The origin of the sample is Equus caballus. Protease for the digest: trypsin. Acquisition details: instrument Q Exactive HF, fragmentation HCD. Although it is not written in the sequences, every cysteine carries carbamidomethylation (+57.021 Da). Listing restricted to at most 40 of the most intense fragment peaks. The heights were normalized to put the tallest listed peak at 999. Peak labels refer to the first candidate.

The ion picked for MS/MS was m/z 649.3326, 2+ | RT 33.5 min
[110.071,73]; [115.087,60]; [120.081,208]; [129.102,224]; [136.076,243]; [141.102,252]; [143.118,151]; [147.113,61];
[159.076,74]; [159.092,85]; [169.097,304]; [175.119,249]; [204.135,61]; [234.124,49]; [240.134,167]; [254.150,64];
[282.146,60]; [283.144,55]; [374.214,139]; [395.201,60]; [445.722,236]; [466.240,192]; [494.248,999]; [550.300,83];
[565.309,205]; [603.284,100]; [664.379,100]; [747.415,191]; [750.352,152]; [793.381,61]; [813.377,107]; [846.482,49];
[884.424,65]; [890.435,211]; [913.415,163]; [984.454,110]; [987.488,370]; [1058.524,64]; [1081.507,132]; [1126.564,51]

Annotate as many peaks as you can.
115.087 [a2]; 120.081 [F immonium]; 141.102 [AP-CO internal]; 169.097 [AP internal]; 175.119 [y1]; 240.134 [b3]; 445.722 [y7++]; 494.248 [y8++]; 550.300 [y4]; 793.381 [y6]; 890.435 [y7]; 987.488 [y8]; 1058.524 [y9]

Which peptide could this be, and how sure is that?
AAPAPPQDFLDR
Match confidence: confident, 98%
Not ruled out: none

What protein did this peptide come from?
Cytoskeleton associated protein 4 (CKAP4, F6VUR4), residues 505 to 516.

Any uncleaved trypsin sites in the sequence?
The peptide contains none.

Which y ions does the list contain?
y1, y4, y6, y7, y8 and y9.

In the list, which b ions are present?
b3.